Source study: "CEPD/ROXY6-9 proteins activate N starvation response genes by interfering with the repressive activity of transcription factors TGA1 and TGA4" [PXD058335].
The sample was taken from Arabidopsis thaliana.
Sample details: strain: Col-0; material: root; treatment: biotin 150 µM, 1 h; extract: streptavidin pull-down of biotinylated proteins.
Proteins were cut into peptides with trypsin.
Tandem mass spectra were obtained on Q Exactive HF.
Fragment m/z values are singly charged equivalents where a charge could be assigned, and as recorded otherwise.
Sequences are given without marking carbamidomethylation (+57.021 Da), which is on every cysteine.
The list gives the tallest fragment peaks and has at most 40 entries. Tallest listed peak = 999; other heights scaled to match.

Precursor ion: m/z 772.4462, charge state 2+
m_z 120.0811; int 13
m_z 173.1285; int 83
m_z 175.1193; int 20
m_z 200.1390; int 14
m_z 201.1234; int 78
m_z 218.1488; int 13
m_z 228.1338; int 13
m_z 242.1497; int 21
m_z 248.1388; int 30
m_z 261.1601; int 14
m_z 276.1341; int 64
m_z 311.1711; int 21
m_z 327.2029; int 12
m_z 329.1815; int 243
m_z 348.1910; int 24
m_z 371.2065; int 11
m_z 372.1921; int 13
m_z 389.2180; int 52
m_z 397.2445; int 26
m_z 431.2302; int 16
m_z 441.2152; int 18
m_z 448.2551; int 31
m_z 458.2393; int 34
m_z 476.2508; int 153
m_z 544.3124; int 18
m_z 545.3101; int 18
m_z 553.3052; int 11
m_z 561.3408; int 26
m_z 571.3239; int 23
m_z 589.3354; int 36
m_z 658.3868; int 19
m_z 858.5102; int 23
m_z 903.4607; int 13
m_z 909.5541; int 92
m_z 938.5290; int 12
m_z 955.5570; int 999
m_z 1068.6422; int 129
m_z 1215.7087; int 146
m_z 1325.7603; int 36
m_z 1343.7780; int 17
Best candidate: SLQFLPSIIS[+27.9949]AALR - fairly confident, 85%
PTMs: formylation on S10 | Monoisotopic mass: 1542.8770 Da | Precursor error: +0.6 ppm | Bond coverage: 8 of 13 | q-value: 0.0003 | Neutral mass: 1542.878 Da | Order taken from the database: S1-L2, S7-I8, S10-L13
Peak assignments:
m_z 120.0811; int 13; annotation imm. F
m_z 173.1285; int 83; annotation a2
m_z 175.1193; int 20; annotation y1
m_z 200.1390; int 14; annotation n/a
m_z 201.1234; int 78; annotation b2
m_z 218.1488; int 13; annotation n/a
m_z 228.1338; int 13; annotation n/a
m_z 242.1497; int 21; annotation int. LQ
m_z 248.1388; int 30; annotation int. QF-CO
m_z 261.1601; int 14; annotation int. FL
m_z 276.1341; int 64; annotation int. QF
m_z 311.1711; int 21; annotation b3-H2O
m_z 327.2029; int 12; annotation n/a
m_z 329.1815; int 243; annotation b3
m_z 348.1910; int 24; annotation n/a
m_z 371.2065; int 11; annotation n/a
m_z 372.1921; int 13; annotation n/a
m_z 389.2180; int 52; annotation int. LQF
m_z 397.2445; int 26; annotation n/a
m_z 431.2302; int 16; annotation n/a
m_z 441.2152; int 18; annotation n/a
m_z 448.2551; int 31; annotation a4
m_z 458.2393; int 34; annotation b4-H2O
m_z 476.2508; int 153; annotation b4
m_z 544.3124; int 18; annotation n/a
m_z 545.3101; int 18; annotation y5
m_z 553.3052; int 11; annotation n/a
m_z 561.3408; int 26; annotation a5
m_z 571.3239; int 23; annotation b5-H2O
m_z 589.3354; int 36; annotation b5
m_z 658.3868; int 19; annotation y6
m_z 858.5102; int 23; annotation y8
m_z 903.4607; int 13; annotation n/a
m_z 909.5541; int 92; annotation n/a
m_z 938.5290; int 12; annotation y9-NH3
m_z 955.5570; int 999; annotation y9
m_z 1068.6422; int 129; annotation y10
m_z 1215.7087; int 146; annotation y11
m_z 1325.7603; int 36; annotation y12-H2O
m_z 1343.7780; int 17; annotation y12